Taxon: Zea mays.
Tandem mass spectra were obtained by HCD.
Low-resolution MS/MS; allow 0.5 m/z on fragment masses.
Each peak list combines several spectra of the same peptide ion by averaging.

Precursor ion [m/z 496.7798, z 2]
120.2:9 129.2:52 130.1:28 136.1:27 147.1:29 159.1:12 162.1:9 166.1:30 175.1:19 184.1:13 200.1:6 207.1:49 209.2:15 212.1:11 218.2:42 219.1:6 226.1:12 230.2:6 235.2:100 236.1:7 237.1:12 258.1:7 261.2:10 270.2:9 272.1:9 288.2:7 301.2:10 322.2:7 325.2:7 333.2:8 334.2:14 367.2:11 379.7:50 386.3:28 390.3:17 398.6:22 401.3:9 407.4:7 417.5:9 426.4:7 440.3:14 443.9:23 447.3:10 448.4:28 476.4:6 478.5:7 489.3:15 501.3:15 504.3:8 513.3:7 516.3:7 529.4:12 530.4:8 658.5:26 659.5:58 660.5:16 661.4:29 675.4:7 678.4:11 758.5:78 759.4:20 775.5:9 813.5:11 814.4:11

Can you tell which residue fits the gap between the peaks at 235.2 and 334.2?
Measured gap 99.0 versus residue mass 99.1: a match to valine (V).

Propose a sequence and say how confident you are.
PHVGIVGDAK [confident]

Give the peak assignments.
y1-18 at 129.2, y1 at 147.1, y2-18 at 200.1, a2 at 207.1, y2 at 218.2, b2 at 235.2, y3 at 333.2, b3 at 334.2, y8^2 at 379.7, y4 at 390.3, y9^2 at 448.4, a5 at 476.4, y5 at 489.3, b5 at 504.3, y7 at 659.5, y8 at 758.5, y8 isotope at 759.4, b8 at 775.5

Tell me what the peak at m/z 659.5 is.
What appears at m/z 659.5 is y7, namely the last 7 residues (GIVGDAK), charge 1+.